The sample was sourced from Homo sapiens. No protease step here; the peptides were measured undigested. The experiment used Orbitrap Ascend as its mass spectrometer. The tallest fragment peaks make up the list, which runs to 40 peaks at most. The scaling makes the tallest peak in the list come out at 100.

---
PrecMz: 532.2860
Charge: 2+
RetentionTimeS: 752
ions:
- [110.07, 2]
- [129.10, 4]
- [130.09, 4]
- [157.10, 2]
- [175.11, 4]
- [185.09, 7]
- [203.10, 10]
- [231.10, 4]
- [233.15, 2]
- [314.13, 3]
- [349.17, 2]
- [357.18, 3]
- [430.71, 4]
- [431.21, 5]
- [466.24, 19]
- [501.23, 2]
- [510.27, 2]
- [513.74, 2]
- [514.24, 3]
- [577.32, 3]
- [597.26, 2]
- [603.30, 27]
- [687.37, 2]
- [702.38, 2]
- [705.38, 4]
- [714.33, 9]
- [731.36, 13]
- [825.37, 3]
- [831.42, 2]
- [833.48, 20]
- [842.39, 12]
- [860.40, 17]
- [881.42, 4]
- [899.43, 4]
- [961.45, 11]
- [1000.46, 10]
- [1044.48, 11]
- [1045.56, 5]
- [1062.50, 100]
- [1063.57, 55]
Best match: TEKQKESTL
Posterior probability: 90%
Modifications: none
Chemical formula: C44H78N12O18
Precursor mass error: +1.6 ppm
Intensity explained: 25%
Bond coverage: 4 of 8
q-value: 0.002
Source protein: Chromodomain Y-like protein (CDYL, Q9Y232)
Precursor neutral mass: 1062.557 Da
Residues the ladder does not order: T1-E2, K5-S7, T8-L9
Peak annotations: [(203.10, "a2"), (231.10, "b2"), (233.15, "y2"), (577.32, "y5"), (687.37, "y6-18"), (705.38, "y6"), (831.42, "b7"), (833.48, "y7"), (1063.57, "prec")]
Probable second peptide in the scan: TTEQHGARY, charge 2, m/z 531.75; its peaks: y4 466.24, b5 597.26, y5 603.30, y6 731.36, y7 860.40, b8 881.42, y8 961.45